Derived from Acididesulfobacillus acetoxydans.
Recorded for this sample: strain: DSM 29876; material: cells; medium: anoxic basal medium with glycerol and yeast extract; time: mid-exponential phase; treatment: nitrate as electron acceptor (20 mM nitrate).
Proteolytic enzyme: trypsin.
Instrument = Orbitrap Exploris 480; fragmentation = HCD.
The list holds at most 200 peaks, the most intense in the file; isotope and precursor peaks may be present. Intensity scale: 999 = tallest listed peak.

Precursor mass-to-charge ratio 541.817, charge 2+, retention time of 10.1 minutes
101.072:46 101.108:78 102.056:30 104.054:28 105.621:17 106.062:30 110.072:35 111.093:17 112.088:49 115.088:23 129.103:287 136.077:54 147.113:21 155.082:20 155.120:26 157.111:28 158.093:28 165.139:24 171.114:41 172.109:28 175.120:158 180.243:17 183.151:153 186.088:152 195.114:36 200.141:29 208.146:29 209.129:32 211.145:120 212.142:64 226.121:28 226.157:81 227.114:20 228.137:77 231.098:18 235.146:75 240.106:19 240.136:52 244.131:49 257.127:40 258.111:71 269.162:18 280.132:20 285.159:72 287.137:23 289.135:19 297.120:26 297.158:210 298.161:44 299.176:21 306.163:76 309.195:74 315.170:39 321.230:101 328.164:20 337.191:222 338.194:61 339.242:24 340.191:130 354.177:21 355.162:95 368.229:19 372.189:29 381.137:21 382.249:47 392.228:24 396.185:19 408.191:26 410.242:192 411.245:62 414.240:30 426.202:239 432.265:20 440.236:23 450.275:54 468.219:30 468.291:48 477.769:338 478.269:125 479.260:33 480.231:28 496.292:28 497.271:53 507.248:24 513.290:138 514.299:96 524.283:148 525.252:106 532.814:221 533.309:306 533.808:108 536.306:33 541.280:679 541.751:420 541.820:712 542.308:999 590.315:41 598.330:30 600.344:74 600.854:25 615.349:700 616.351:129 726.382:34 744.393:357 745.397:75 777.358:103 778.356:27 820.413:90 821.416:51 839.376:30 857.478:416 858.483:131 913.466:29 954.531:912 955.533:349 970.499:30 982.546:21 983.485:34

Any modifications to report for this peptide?
No modification to report.

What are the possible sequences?
KPLEPLTER
Confidence: almost certain

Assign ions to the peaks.
a1 (101.108) | imm(E) (102.056) | imm(R-17) (112.088) | y1-18 (157.111) | y1-17 (158.093) | y1 (175.120) | internal PL-28 (183.151) | b2-18 (208.146) | b2-17 (209.129) | internal PL (211.145) | b2 (226.157) | internal TE (231.098) | y2-17 (287.137) | y5-18(2+) (299.176) | b3-18 (321.230) | b3 (339.242) | internal PLE (340.191) | b4-18 (450.275) | y8(2+) (477.769) | y8(2+) 13C (478.269) | prec-18(2+) (532.814) | prec-17(2+) (533.309) | prec-17(2+) 13C (533.808) | prec(2+) (541.820) | y5 (615.349) | y5 13C (616.351) | y6-18 (726.382) | y6 (744.393) | y6 13C (745.397) | y7 (857.478) | y7 13C (858.483) | y8 (954.531) | y8 13C (955.533)

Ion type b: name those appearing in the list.
b2 and b3.

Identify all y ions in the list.
y1, y5, y6, y7 and y8.

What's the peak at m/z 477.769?
The annotation at m/z 477.769 is y8(2+), which stands for the last 8 residues (PLEPLTER), charge 2+.